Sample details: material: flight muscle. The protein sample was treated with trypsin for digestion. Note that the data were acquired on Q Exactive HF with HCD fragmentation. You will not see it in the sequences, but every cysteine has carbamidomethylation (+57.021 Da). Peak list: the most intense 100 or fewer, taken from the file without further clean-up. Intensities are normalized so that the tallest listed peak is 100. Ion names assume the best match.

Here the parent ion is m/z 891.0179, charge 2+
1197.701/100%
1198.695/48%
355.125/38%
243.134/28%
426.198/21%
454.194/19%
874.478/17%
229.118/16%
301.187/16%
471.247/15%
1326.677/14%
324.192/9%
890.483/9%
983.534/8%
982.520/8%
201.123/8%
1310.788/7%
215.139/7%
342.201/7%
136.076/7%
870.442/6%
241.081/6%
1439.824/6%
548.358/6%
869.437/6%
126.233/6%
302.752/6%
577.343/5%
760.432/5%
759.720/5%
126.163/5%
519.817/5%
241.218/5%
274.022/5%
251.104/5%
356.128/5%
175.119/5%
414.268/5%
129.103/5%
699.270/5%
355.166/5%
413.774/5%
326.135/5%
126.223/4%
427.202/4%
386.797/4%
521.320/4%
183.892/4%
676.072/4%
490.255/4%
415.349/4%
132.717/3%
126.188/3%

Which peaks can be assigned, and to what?
y1 (175.119), y4 (548.358), y6 (760.432), y7 (874.478), y10 (1197.701), y11 (1310.788), y12 (1439.824), b2 (229.118), b3 (342.201), b4 (471.247), b3-H2O (324.192), a2 (201.123), int(IE-CO) (215.139), int(IE) (243.134), y10 isotope (1198.695)

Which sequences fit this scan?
{"EVIELPLLNPDIFLR": "99%"}

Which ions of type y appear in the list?
y1, y4, y6, y7, y10, y11 and y12.

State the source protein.
AT06668p (Rpt4R, Q9VTQ9), residues 156 to 170.